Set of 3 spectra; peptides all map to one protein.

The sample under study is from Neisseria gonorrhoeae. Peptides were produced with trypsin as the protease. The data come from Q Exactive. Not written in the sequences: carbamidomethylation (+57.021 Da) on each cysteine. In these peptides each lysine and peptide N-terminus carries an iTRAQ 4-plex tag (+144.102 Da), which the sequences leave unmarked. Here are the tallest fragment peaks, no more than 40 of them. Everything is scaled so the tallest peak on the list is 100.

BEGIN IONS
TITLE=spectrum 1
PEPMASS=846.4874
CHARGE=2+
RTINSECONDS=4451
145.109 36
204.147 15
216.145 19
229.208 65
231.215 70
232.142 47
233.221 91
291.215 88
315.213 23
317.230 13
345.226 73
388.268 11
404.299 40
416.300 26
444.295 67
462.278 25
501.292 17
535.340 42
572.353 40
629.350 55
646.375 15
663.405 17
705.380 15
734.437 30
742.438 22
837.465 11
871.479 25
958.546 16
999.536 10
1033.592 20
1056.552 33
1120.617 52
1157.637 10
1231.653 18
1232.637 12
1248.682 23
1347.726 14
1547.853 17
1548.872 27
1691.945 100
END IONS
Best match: SLVQSGELAQMLK - firm, 99%
Peak identities: y1 (291.215), y2 (404.299), y3 (535.340), y4 (663.405), y5 (734.437), y8 (1033.592), y9 (1120.617), y10 (1248.682), b1 (232.142), b2 (345.226), b3 (444.295), b4 (572.353), b10 (1157.637), y4-17 (646.375), y10-17 (1231.653), a1 (204.147), a2 (317.230), a3 (416.300), whole tag (145.109)

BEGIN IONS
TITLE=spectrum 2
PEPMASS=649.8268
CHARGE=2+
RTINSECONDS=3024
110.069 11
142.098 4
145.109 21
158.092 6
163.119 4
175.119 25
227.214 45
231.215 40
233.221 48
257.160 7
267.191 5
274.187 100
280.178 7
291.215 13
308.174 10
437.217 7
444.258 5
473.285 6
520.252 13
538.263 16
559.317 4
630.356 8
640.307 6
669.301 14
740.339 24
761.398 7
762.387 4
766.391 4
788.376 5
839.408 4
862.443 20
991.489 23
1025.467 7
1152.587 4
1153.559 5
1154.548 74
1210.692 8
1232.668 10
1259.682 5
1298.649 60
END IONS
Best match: YETMAVADVR - good, 90%
Peak identities: y1 (175.119), y2 (274.187), y5 (559.317), y6 (630.356), y7 (761.398), y8 (862.443), y9 (991.489), b1 (308.174), b2 (437.217), b3 (538.263), b4 (669.301), b5 (740.339), b6 (839.408), b8 (1025.467), y1-17 (158.092), y2-17 (257.160), b3-18 (520.252), a1 (280.178), prec (1298.649), whole tag (145.109)

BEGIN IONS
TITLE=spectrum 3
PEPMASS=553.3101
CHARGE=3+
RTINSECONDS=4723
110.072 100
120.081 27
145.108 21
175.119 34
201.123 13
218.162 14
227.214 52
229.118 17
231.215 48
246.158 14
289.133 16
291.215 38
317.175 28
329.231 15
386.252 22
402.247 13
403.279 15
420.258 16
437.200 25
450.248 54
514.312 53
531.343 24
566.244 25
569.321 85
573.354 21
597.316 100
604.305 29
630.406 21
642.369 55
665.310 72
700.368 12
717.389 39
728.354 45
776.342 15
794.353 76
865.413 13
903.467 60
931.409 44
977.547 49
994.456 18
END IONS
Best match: ALGQQIWLDNLSR - firm, 99%
Peak identities: y1 (175.119), y5 (604.305), y6 (717.389), y7 (903.467), b2 (329.231), b3 (386.252), b4 (514.312), b5 (642.369), y6-17 (700.368), whole tag (145.108)
Looks chimeric with: TFGFMHEVEMMR [z=3] - y3 (437.200), b3 (450.248), y4 (566.244), b4 (597.316), y5 (665.310), b5 (728.354), y6 (794.353), b6 (865.413), y7 (931.409), b7 (994.456)

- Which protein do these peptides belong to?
  Transaldolase (tal, Q5F6E9).

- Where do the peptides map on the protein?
  ALGQQIWLDNLSR (9-21), SLVQSGELAQMLK (22-34), YETMAVADVR (75-84).

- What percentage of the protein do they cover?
  10% of the sequence (36 out of 351 residues).